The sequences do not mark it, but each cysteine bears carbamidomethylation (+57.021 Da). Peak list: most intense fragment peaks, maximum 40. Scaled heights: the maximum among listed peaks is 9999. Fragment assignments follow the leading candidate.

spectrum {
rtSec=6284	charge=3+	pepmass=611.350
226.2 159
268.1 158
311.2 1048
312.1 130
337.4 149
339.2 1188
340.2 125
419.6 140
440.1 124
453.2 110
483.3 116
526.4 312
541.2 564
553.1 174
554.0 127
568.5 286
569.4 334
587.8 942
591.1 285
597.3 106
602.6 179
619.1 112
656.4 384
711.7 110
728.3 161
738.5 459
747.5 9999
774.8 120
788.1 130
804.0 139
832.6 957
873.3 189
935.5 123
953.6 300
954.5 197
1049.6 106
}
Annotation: a4 311.2, b4 339.2, y5 541.2, y17+++ 587.8, y6 656.4, y14-H2O++ 738.5, y14++ 747.5, y16++ 832.6
Peptide call: APGIPTGLEVLKDTPAPR
P(correct): 0.90
Lower-ranked matches: -
Modifications: none; Elemental formula: C82H138N22O25; Theoretical neutral mass: 1831.0203 Da; Explained intensity: 77%; Backbone bonds with an ion: 5 of 17; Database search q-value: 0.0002; Order not shown by the fragments: G3-I4, P5-K12, T14-R18

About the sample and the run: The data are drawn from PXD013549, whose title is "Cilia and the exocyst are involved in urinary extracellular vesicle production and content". Species of origin: Canis lupus familiaris. The study asks how the exocyst subunit Exoc5, needed for ciliogenesis, affects the number and protein content of extracellular vesicles released by kidney tubule (MDCK) cells. Vesicles from control, Exoc5 knockdown and EXOC5 overexpressing MDCK cells, each in triplicate, were analysed by shotgun proteomics. The sample: strain: MDCK; material: extracellular vesicles from conditioned medium; medium: MEM with 5% exosome-depleted FBS; extract: ultracentrifugation pellet, tryptic digest. Protein cleavage by trypsin. MS used: LTQ Orbitrap Elite. The fragment scans are low resolution (about ±0.5 m/z).